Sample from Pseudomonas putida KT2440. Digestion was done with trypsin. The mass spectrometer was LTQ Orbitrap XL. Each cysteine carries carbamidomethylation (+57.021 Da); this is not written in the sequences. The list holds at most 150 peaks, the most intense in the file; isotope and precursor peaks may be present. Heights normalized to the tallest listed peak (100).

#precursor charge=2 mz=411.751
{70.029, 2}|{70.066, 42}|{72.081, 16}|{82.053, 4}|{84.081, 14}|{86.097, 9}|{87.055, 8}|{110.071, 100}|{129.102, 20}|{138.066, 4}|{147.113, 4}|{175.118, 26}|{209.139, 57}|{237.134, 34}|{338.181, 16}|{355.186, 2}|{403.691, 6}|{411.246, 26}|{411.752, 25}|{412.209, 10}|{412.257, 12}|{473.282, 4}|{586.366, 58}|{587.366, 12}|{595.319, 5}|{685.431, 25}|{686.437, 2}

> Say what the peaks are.
y1	175.12
y4	473.28
y5	586.37
y6	685.43
b2	237.13
a2	209.14
parent²⁺	411.75
int VLAQ	412.26
imm V	72.08
imm L/I	86.10
imm H	110.07
y5 iso1	587.37
y6 iso1	686.44

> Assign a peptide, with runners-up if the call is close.
HVLAQVR (fairly high); else HVIAQVR (very low)
The sequence fits with Ile and with Leu.

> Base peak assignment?
It is imm H at m/z 110.071: the immonium ion of histidine.